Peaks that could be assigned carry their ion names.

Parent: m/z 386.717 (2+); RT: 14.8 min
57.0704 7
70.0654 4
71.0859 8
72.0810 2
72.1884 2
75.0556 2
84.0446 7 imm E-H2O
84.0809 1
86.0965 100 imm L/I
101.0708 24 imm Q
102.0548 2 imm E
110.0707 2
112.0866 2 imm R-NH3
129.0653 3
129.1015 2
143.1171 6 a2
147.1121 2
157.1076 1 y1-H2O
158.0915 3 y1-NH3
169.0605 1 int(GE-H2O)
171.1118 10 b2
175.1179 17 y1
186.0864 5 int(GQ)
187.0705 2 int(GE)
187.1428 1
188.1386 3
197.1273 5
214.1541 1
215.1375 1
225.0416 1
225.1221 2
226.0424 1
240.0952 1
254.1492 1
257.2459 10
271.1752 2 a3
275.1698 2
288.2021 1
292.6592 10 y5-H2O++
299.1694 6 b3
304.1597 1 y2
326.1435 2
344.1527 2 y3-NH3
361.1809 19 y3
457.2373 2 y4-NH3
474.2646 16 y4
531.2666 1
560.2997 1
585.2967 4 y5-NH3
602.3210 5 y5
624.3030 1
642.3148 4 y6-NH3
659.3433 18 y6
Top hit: LGQLGER (confident)
Calculated mass: 771.4239 Da; Share of listed intensity explained: 79%; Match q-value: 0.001; From protein: Putative CRISPR-associated protein Cas8a1/Csx13 (NITMOv2_1505, A0A0K2GAE4); Protein's organism: Nitrospira moscoviensis; Order not fixed by the main ion series: none

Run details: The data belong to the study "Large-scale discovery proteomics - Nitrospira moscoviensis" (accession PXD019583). The biological source of the sample is Nitrospira moscoviensis. Peptides were produced with trypsin as the protease. MS/MS acquired on Q Exactive.